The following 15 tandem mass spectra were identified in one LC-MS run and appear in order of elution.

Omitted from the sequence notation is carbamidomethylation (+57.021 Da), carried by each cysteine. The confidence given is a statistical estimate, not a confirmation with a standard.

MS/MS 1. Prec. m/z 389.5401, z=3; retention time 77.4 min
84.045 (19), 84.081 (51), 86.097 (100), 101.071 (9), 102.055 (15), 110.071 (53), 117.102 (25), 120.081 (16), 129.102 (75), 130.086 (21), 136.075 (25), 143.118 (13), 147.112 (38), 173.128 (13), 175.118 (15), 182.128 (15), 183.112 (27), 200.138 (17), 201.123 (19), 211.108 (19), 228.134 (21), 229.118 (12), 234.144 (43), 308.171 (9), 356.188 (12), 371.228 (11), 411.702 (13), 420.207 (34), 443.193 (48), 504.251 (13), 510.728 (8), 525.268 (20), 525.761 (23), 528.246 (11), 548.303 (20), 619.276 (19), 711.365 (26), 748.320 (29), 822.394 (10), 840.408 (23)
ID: VQVEYKGESK
Confidence: near certain, 99%
Not ruled out: none close
Peak annotations:
mz,ion
129.10,y(1)-H2O+
84.08,imm(K-NH3)
234.14,y(2)+
147.11,y(1)+
420.21,y(4)+
711.37,y(6)+
136.08,imm(Y)
525.76,y(9)-NH3++
840.41,y(7)+
228.13,b(2)+
130.09,y(1)-NH3+
548.30,y(5)+
525.27,y(9)-H2O++
84.05,imm(E-H2O)
211.11,b(2)-NH3+
200.14,a(2)+
102.06,imm(E)
411.70,y(7)-H2O++
356.19,y(6)++
822.39,y(7)-H2O+
101.07,imm(Q)

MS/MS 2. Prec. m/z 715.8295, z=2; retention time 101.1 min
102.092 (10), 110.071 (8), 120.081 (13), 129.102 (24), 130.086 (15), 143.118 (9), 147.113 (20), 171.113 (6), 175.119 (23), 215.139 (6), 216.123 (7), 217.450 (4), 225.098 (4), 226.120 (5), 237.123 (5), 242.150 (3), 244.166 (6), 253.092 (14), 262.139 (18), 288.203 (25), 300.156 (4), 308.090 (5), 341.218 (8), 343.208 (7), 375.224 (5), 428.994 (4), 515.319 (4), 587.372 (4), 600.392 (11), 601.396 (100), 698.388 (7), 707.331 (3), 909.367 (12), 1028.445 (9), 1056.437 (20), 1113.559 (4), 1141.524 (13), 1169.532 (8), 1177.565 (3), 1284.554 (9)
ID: TYDRDNSGFIDK
Confidence: very likely, 90%
Not ruled out: none close
Peak annotations:
mz,ion
129.10,y(1)-H2O+
1056.44,b(9)+
147.11,y(1)+
262.14,y(2)+
130.09,y(1)-NH3+
1141.52,a(10)+
120.08,imm(F)
909.37,b(8)+
1028.45,a(9)+
1284.55,b(11)+
1169.53,b(10)+
375.22,y(3)+
237.12,a(2)+

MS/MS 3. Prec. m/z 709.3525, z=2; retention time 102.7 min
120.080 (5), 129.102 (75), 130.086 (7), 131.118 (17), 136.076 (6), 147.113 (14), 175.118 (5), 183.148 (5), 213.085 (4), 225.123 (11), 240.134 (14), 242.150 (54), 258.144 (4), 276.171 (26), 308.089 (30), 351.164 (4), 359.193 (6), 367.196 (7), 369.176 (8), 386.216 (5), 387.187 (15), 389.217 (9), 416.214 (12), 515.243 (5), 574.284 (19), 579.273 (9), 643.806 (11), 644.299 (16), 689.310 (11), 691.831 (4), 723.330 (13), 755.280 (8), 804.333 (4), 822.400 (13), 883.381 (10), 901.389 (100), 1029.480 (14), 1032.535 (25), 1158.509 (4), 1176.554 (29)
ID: IQFKPDDGTGPDK
Confidence: near certain, 99%
Not ruled out: none close
Peak annotations:
mz,ion
901.39,y(9)+
129.10,y(1)-H2O+
242.15,b(2)+
1176.55,y(11)+
276.17,int FK
574.28,y(6)+
644.30,y(12)-NH3++
147.11,y(1)+
1029.48,y(10)+
416.21,y(4)+
225.12,b(2)-NH3+
689.31,y(7)+
643.81,y(12)-H2O++
883.38,y(9)-H2O+
389.22,b(3)+
130.09,y(1)-NH3+
359.19,y(3)+
515.24,y(10)++
120.08,imm(F)
804.33,y(8)+
213.09,int PD
Probable second peptide in the scan: EKEPIVGSPDYGK [z=2] - b(2)+ 258.14, y(3)+ 367.20, b(3)+ 387.19, y(5)+ 579.27, y(7)+ 723.33, y(8)+ 822.40, y(10)+ 1032.54

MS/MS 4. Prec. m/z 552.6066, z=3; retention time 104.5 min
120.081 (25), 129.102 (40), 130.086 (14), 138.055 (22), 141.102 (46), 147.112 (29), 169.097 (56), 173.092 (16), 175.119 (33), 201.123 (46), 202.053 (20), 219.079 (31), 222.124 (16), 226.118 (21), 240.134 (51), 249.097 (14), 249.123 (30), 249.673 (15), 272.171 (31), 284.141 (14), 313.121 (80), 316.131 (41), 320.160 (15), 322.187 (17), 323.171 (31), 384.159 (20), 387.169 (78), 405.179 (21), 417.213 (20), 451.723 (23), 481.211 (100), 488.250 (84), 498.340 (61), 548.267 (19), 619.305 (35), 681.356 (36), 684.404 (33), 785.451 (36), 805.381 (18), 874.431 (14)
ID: EHM(ox)KDDVTGEPLIR
Confidence: very likely, 90%
Not ruled out: none close
Peak annotations:
mz,ion
498.34,y(4)+
785.45,y(7)+
175.12,y(1)+
684.40,y(6)+
249.67,y(4)++
249.10,b(2)-H2O+

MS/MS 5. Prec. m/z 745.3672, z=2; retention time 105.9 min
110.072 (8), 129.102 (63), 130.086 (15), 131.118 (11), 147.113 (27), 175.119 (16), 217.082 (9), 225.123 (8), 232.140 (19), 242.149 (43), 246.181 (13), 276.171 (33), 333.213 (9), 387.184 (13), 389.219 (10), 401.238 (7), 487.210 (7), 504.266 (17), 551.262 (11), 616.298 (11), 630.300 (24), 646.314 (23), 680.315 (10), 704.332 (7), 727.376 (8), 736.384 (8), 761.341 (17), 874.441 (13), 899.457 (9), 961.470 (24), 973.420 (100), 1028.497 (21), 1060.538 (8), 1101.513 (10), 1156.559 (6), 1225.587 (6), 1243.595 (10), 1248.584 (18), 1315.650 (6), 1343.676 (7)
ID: IQFKPDDGSTPER
Confidence: near certain, 99%
Not ruled out: none close
Peak annotations:
mz,ion
973.42,y(9)+
242.15,b(2)+
646.31,y(6)+
1248.58,y(11)+
761.34,y(7)+
175.12,y(1)+
551.26,y(10)++
1101.51,y(10)+
389.22,b(3)+
680.32,y(12)-NH3++
225.12,b(2)-NH3+
487.21,y(9)++
Probable second peptide in the scan: SEELRGNLEQSVK [z=2] - y(1)+ 147.11, b(2)+ 217.08, y(2)+ 246.18, y(3)+ 333.21, b(8)+ 899.46, b(9)+ 1028.50, b(10)+ 1156.56, b(11)+ 1243.60

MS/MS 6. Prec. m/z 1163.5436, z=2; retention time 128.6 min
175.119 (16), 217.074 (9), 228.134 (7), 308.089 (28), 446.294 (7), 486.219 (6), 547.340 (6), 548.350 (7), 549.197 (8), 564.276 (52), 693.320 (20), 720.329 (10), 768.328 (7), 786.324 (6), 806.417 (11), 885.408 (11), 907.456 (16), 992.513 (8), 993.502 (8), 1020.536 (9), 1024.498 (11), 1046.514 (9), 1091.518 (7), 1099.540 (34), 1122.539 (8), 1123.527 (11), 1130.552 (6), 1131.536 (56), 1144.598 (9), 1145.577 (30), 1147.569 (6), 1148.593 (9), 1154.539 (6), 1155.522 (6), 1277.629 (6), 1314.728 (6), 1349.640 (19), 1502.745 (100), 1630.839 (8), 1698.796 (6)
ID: M(ox)SAENM(ox)KPQEQLTLEPYER
Confidence: near certain, 99%
Not ruled out: none close
Peak annotations:
mz,ion
1502.75,y(12)+
1131.54,precursor-CH4SO++
564.28,y(4)+
693.32,y(5)+
175.12,y(1)+
907.46,y(7)+
1148.59,y(9)+
1020.54,y(8)+
1046.51,y(17)++
1630.84,y(13)+
549.20,b(5)+
1154.54,precursor-H2O++
1698.80,b(15)-CH4SO+
1277.63,y(10)+

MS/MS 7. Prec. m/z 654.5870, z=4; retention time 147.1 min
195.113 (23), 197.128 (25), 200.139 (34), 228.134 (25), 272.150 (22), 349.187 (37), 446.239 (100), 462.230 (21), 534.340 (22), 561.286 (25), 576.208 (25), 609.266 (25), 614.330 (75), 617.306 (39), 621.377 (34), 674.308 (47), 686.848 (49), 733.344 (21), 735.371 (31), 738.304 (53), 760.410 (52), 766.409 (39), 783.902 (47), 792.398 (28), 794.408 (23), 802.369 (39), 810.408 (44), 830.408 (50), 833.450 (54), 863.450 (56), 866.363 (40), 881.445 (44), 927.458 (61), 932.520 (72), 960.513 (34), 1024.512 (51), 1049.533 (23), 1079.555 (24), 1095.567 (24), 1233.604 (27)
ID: TGPVAAAAGGGAPAPPPPGPPPPPM(ox)DLNK
Confidence: very likely, 90%
Not ruled out: none close
Peak annotations:
mz,ion
446.24,int PPPPG
927.46,y(8)+
1024.51,y(9)+
830.41,y(7)+
686.85,y(13)++
783.90,y(15)++
810.41,b(11)+
881.45,b(12)+
766.41,y(7)-CH4SO+
349.19,int PPPG
960.51,y(9)-CH4SO+
735.37,y(14)++
792.40,b(11)-H2O+
228.13,a(3)+
561.29,y(10)++
1049.53,b(14)+
Probable second peptide in the scan: GILHLSPDVYQEM(ox)EASR [z=3] - y(4)+ 462.23, b(5)+ 534.34, y(5)+ 609.27, y(6)+ 738.30, b(8)+ 833.45, y(7)+ 866.36, b(9)+ 932.52

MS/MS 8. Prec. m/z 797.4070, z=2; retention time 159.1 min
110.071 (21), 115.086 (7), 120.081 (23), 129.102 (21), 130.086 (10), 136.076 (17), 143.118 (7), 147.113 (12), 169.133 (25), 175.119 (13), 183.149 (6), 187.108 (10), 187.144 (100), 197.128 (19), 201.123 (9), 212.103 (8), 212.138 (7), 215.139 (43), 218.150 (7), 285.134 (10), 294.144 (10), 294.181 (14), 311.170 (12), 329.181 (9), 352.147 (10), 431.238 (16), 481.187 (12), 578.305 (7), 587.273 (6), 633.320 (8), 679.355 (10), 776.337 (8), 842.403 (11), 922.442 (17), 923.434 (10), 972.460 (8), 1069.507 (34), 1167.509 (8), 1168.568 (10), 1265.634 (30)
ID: TLNPVFNETFHFK
Confidence: near certain, 99%
Not ruled out: none close
Peak annotations:
mz,ion
187.14,a(2)+
215.14,b(2)+
1069.51,y(8)+
1265.63,y(10)+
120.08,imm(F)
110.07,imm(H)
129.10,y(1)-H2O+
197.13,b(2)-H2O+
922.44,y(7)+
431.24,y(3)+
294.18,y(2)+
311.17,b(3)-H2O+
147.11,y(1)+
285.13,int FH
130.09,y(1)-NH3+
679.36,y(5)+
1168.57,y(9)+
329.18,b(3)+
633.32,y(10)++
212.10,int NP
578.31,y(4)+

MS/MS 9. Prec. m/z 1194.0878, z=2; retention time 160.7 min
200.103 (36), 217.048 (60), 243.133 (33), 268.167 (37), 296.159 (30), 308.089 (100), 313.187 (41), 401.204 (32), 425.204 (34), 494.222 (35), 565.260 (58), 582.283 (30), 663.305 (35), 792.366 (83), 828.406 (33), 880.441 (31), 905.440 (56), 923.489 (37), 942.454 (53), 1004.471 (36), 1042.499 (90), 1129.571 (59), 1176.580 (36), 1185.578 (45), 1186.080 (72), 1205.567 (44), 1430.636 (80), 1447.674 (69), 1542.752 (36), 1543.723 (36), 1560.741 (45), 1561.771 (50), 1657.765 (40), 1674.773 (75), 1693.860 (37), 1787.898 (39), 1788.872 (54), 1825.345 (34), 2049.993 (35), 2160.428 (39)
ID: QALESALNIQNYHLECNEIK
Confidence: near certain, 99%
Not ruled out: none close
Peak annotations:
mz,ion
1042.50,y(8)+
792.37,y(6)+
1430.64,y(11)-NH3+
1674.77,y(13)+
1186.08,precursor-NH3++ 13C
1447.67,y(11)+
905.44,y(7)+
1185.58,precursor-NH3++
1560.74,y(12)+
1205.57,y(9)+
313.19,b(3)+
1657.77,y(13)-NH3+
1787.90,y(14)+
923.49,b(9)-NH3+
200.10,b(2)+
1542.75,y(12)-H2O+
1543.72,y(12)-NH3+
663.31,y(5)+
425.20,b(4)-NH3+
243.13,int LE
401.20,int ALES
582.28,b(6)-H2O+
296.16,b(3)-NH3+

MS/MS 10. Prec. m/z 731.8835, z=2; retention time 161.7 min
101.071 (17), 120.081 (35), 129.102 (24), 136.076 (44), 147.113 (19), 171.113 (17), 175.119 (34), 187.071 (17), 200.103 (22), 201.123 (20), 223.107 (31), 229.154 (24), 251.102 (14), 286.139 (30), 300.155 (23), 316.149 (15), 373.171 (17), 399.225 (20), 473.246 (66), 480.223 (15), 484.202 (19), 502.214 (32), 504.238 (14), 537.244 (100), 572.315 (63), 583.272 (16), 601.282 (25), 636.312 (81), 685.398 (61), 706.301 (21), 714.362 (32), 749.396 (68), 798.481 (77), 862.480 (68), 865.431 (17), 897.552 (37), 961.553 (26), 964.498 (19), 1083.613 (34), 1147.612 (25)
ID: SDIGEVLLVGGM(ox)TR
Confidence: near certain, 98%
Not ruled out: none close
Peak annotations:
mz,ion
537.24,y(5)+
636.31,y(6)+
798.48,y(8)-CH4SO+
862.48,y(8)+
749.40,y(7)+
473.25,y(5)-CH4SO+
572.32,y(6)-CH4SO+
685.40,y(7)-CH4SO+
897.55,y(9)-CH4SO+
1083.61,y(11)-CH4SO+
175.12,y(1)+
714.36,b(7)+
502.21,b(5)+
286.14,int DIG
961.55,y(9)+
1147.61,y(11)+
601.28,b(6)+
300.16,int IGE
399.23,int IGEV
484.20,b(5)-H2O+
187.07,int GE
171.11,int IG
373.17,b(4)+
583.27,b(6)-H2O+
316.15,b(3)+
480.22,y(4)+

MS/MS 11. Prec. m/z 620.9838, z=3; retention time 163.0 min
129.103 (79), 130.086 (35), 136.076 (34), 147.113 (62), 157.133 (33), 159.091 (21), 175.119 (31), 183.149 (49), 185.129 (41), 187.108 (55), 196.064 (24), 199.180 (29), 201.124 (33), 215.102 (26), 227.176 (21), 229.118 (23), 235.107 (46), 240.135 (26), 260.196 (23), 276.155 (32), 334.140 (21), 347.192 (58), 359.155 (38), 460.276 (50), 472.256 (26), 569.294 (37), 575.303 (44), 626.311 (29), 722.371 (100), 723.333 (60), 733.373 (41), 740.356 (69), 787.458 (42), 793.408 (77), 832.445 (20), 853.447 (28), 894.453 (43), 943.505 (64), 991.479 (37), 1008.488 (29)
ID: KDDPIGNLNTAFDIAEK
Confidence: very likely, 95%
Not ruled out: none close
Peak annotations:
mz,ion
722.37,y(6)+
129.10,y(1)-H2O+
793.41,y(7)+
740.36,b(7)+
147.11,y(1)+
723.33,b(7)-NH3+
347.19,y(3)+
460.28,y(4)+
575.30,y(5)+
894.45,y(8)+
185.13,int IA
359.16,b(3)+
991.48,y(9)-NH3+
569.29,b(5)+
130.09,y(1)-NH3+
201.12,int DI-CO
157.13,int IA-CO
276.16,y(2)+
626.31,b(6)+
853.45,b(8)+
229.12,int DI
334.14,int AFD

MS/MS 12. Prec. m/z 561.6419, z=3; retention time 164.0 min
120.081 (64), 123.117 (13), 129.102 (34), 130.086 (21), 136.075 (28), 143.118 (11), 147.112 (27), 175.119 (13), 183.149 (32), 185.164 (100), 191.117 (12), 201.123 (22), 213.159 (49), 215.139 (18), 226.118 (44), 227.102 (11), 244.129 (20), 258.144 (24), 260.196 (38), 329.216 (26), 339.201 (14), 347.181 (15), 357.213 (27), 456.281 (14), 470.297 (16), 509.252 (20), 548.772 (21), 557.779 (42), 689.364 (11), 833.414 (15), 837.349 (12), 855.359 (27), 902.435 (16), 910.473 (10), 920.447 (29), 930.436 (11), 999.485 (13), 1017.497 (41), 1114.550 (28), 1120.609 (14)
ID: VIVSGLPPSGSWQDLK
Confidence: near certain, 99%
Not ruled out: none close
Peak annotations:
mz,ion
185.16,a(2)+
213.16,b(2)+
226.12,int VSG-H2O
557.78,y(10)++
1017.50,y(9)+
260.20,y(2)+
129.10,y(1)-H2O+
920.45,y(8)+
1114.55,y(10)+
147.11,y(1)+
357.21,y(3)-H2O+
258.14,int SGL
548.77,y(10)-H2O++
130.09,y(1)-NH3+
244.13,int VSG
509.25,y(9)++
902.44,y(8)-H2O+
833.41,y(7)+
456.28,b(5)+
999.49,y(9)-H2O+
689.36,y(5)+

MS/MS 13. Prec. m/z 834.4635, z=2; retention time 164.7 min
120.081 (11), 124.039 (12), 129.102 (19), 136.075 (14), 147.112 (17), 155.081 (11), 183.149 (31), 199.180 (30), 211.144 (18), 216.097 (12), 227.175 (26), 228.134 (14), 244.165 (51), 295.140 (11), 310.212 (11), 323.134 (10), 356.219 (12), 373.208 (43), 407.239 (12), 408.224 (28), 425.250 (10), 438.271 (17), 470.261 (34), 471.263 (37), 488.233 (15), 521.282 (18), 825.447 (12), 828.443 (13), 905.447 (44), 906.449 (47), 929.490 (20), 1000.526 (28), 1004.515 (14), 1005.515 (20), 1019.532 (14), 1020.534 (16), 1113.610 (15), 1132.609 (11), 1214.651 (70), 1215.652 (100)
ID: LLEAQLATGGIIDPEK
Confidence: near certain, 99%
Not ruled out: none close
Peak annotations:
mz,ion
373.21,y(3)+
199.18,a(2)+
1000.53,y(10)+
227.18,b(2)+
929.49,y(9)+
129.10,y(1)-H2O+
147.11,y(1)+
488.23,y(4)+
1113.61,y(11)+
228.13,int GGI
828.44,y(8)+
216.10,int TGG
356.22,b(3)+
Probable second peptide in the scan: QGGPIPIVPTADFQAR [z=2] - y(4)+ 521.28, y(8)+ 905.45, y(9)+ 1004.52, y(11)+ 1214.65

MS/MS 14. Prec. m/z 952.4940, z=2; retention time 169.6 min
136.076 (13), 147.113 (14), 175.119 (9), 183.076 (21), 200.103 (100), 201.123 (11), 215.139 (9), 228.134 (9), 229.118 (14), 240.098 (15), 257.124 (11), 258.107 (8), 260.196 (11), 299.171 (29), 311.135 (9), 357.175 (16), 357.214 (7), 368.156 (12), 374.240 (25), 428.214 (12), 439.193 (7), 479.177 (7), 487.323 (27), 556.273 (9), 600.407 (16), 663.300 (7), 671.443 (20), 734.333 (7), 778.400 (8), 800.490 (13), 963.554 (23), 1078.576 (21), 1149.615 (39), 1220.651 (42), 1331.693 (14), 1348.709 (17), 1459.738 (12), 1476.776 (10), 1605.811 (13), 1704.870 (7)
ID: AQVEQQAADYEALLNLK
Confidence: near certain, 99%
Not ruled out: none close
Peak annotations:
mz,ion
200.10,b(2)+
1220.65,y(11)+
1149.62,y(10)+
299.17,b(3)+
487.32,y(4)+
374.24,y(3)+
963.55,y(8)+
183.08,b(2)-NH3+
1078.58,y(9)+
671.44,y(6)+
1348.71,y(12)+
600.41,y(5)+
357.18,int QVE
240.10,int EQ-H2O
229.12,int VE
147.11,y(1)+
1331.69,y(12)-NH3+
1605.81,y(14)+
136.08,imm(Y)
800.49,y(7)+
1459.74,y(13)-NH3+
428.21,b(4)+
201.12,int VE-CO
260.20,y(2)+
257.12,int QQ
1476.78,y(13)+
228.13,int QV
556.27,b(5)+
258.11,int EQ
479.18,int ADYE
1704.87,y(15)+
357.21,y(3)-NH3+

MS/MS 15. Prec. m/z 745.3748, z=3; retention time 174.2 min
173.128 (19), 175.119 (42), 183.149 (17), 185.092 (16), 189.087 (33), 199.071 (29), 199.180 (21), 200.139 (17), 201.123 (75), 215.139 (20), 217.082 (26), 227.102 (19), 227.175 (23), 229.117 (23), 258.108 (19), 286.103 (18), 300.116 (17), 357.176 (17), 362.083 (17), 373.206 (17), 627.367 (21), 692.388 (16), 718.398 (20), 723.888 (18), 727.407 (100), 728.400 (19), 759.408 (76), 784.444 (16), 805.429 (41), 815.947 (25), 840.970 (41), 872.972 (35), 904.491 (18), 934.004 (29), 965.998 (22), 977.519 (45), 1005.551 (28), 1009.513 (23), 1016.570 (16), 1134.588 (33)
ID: DTSGENIAESLVAEGLAM(ox)VRR
Confidence: very likely, 90%
Not ruled out: none close
Peak annotations:
mz,ion
727.41,y(14)-CH4SO++
759.41,y(14)++
977.52,y(19)-CH4SO++
175.12,y(1)+
840.97,y(16)-CH4SO++
872.97,y(16)++
189.09,a(2)+
934.00,y(18)-CH4SO++
199.07,b(2)-H2O+
217.08,b(2)+
815.95,y(15)++
1009.51,y(19)++
966.00,y(18)++
258.11,int AEG
286.10,b(3)-H2O+
723.89,y(13)++
357.18,int ENI

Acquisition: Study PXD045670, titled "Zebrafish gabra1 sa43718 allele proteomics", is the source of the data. Species: Danio rerio. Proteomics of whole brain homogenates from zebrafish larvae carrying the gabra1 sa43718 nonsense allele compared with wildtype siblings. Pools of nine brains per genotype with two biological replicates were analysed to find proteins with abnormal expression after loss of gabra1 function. Experimental condition: material: whole brain homogenate. Proteolysis: trypsin. The spectra were recorded on Q Exactive.